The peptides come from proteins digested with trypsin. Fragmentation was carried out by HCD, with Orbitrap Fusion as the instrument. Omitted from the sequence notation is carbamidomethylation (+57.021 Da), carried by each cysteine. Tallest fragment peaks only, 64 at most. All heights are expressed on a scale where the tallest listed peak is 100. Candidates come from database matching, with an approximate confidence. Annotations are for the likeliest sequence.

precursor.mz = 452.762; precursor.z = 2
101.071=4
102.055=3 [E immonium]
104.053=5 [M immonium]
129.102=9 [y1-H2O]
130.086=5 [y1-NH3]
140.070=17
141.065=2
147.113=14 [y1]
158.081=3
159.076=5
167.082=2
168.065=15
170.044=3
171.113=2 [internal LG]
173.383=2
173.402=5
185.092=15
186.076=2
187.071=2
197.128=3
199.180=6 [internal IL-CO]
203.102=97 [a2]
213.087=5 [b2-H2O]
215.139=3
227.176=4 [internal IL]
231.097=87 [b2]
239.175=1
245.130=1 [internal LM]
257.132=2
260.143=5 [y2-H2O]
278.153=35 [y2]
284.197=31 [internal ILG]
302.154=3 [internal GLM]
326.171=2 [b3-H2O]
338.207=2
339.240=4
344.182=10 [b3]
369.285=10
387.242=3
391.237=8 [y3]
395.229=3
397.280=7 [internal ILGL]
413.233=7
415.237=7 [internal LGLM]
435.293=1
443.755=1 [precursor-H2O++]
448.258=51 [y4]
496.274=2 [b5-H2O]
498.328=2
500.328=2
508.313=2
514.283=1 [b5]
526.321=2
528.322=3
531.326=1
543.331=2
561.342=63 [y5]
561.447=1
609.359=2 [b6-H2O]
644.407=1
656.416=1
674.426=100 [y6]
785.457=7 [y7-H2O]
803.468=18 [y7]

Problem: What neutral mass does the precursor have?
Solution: Result 903.509 Da; calc: (m/z − 1.00728) × 2.

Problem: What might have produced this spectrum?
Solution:
1) TEILGLMK, probability 99%

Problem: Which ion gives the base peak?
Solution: m/z 674.426 is identified as y6, representing the last 6 residues (ILGLMK), charge 1+.

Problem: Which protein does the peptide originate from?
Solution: NAD-specific glutamate dehydrogenase (gdhB, A0A0D8FYP6), residues 803 to 810.